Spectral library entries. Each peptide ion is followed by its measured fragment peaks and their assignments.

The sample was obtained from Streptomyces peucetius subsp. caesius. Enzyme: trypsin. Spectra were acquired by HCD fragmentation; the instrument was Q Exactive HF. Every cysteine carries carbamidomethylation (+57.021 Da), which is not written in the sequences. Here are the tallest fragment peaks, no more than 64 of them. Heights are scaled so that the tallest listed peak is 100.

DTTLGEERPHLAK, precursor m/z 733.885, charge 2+
101.0724 15
102.0562 16 immonium E
110.0722 12 immonium H
129.1025 36 y1-H2O
130.0872 17 y1-NH3
136.0768 23
147.1134 26 y1
155.0828 15
173.0571 13
173.0921 40
175.1192 67
187.1459 17
189.0888 19 a2
190.0837 21
197.1293 19
199.0724 21 b2-H2O
201.0870 55
215.1402 23
218.1503 34 y2
235.1204 23
243.1351 12
272.1248 30
282.1090 31
283.1046 28
300.1192 100 b3-H2O
301.1146 69
318.1318 16 b3
331.2366 16 y3
386.2025 13
413.2048 13 b4-H2O
414.2028 12
479.7777 18
516.7418 12
568.7733 22 b10²⁺
606.3027 19
618.8237 22
619.3231 31
625.8466 19 y11²⁺
634.2614 73
676.8704 12
719.8550 22
720.3510 27
724.8784 15 parent-H2O²⁺
762.3254 24
820.8803 25
821.3753 30
850.4944 21 y7
878.3973 38
890.3759 44
902.4223 16 b8
908.4478 13
933.9191 13
934.4101 19
942.9218 27
968.4678 20
979.5317 15 y8
999.4708 19 b9
1036.5624 86 y9
1053.4438 68
1136.5358 22 b10
1149.6498 27 y10
1150.6268 13
1166.5323 20
1250.6680 21 y11
Confidence: confident

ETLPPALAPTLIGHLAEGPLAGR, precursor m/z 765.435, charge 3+
169.0970 17
175.1209 20 y1
185.0919 10
187.1074 6
195.0757 13
203.1023 9 a2
203.1210 6
213.0873 33 b2-H2O
224.1260 9
231.0962 13 b2
233.0911 7
251.1023 9
266.1494 15 int(PPA)
279.0986 24
282.1807 20 int(PAL)
296.1612 6
301.5152 7
312.1920 7 int(TLP)
321.1539 7
326.1705 9 b3-H2O
332.1162 6
334.1399 6
338.1811 10
350.1347 8
351.2382 9
353.2191 15 int(PALA)
379.2336 17 int(LPPA)
422.2728 7
450.2705 22 int(PPALA)
513.3127 9 y5
520.8146 12
534.8151 17
539.2903 7 y11²⁺
570.3376 29 y6
580.3121 13
591.3510 7
619.0236 6
626.8723 6
637.3318 74
651.0438 19 y20³⁺
651.3787 34 y20³⁺ iso1
699.3811 18 y7
751.4324 23 y15²⁺
761.4509 6
770.4159 44 y8
784.3985 100
786.9471 12 y16²⁺
843.9882 7
874.5295 7
883.4779 63
927.5373 14 y19²⁺
928.5255 6
931.5712 11
932.5427 10
976.0607 19 y20²⁺
1014.5079 31
1016.5883 17
1020.5550 7 y10
1077.5840 29 y11
1085.5553 15
1186.5858 9
1190.6714 11 y12
1194.4763 6
1501.8505 31 y15
Confidence: confident

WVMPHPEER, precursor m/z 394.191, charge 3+
84.0451 9 immonium E-H2O
84.0814 11
86.0971 100
101.0715 6
104.0537 4 immonium M
110.0718 27 immonium H
112.0874 5 immonium R-NH3
115.0872 5
120.0580 4
120.0811 39
129.1024 15
130.0873 10
131.1182 7
132.0812 9
136.0758 11
143.1183 6
147.1131 12
155.1183 6
158.0927 7 y1-NH3
159.0911 13 immonium W
159.1131 7
166.0619 5
167.0936 5
170.0606 20
171.1134 7
173.1286 4
175.1192 37 y1
185.1654 7
191.1187 7
197.1288 4
199.1800 4
203.1216 5
207.1242 4
219.1496 9
221.1291 11
235.1194 9
239.6491 10
284.1950 4
301.5116 7
304.1610 6 y2
334.1618 6 y5²⁺
337.1761 6
345.6872 9
367.2097 4
382.6864 4 y6²⁺
390.2099 16
412.3022 5
412.7587 5
419.2265 4
440.3004 6
469.7425 12
470.2505 6
503.2937 11
516.2584 9
525.2617 10
530.2583 24 y4
533.7749 8
541.3099 6
603.3870 5
667.3130 4 y5
672.3599 4
673.3920 13
674.3752 4
764.3652 6 y6
Confidence: confident